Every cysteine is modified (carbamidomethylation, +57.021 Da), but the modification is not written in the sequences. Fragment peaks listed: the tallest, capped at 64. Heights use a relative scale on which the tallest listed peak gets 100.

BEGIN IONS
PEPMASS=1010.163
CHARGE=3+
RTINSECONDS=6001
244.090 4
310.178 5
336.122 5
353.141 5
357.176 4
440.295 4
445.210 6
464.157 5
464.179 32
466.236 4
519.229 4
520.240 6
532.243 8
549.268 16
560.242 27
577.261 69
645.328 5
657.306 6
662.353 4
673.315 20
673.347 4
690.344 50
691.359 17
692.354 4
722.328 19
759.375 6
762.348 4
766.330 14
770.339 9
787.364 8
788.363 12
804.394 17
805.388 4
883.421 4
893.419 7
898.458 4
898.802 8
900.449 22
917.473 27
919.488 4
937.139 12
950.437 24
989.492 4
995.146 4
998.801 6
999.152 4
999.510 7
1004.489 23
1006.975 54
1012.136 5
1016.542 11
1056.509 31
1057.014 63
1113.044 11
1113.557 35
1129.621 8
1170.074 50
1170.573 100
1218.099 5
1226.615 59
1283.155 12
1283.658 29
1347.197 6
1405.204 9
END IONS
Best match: GYDQLLNLVLDQTIEYLRDPDDEYK (prob. 0.99)
Modified residues: none
Molecular formula: C135H206N32O47
Explained intensity: 79%
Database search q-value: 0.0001
Stretches of unproven order: G1-D3, D11-E15, Y16-L17, R18-D19, P20-E23, Y24-K25
Peak annotations:
ion	m/z
y2	310.178
y6	766.330
y8 2+	519.229
y10 2+	657.306
y15 2+	950.437
y16 2+	1006.975
y17 2+	1056.509
y18 2+	1113.044
y19 2+	1170.074
y20 2+	1226.615
y21 2+	1283.155
y22 2+	1347.197
y22 3+	898.458
b3	336.122
b4	464.179
b5	577.261
b6	690.344
b7	804.394
b8	917.473
b9	1016.542
b10	1129.621
y20-NH3 2+	1218.099
b5-NH3	560.242
b6-NH3	673.315
b7-NH3	787.364
b8-NH3	900.449
b9-NH3	999.510
a5	549.268
a6	662.353
p-NH3 3+	1004.489
internal DQL	357.176
internal YDQL	520.240
y17 2+ isotope	1057.014
y19 2+ isotope	1170.573
y21 2+ isotope	1283.658

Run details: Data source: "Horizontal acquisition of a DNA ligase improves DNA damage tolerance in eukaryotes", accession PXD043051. The sample derives from Adineta vaga. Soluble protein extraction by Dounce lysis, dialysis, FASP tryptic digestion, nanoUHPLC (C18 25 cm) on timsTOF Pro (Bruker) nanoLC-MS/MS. Sample details: material: whole animal soluble protein extract. The peptides come from proteins digested with trypsin. Analysis was carried out on timsTOF Pro.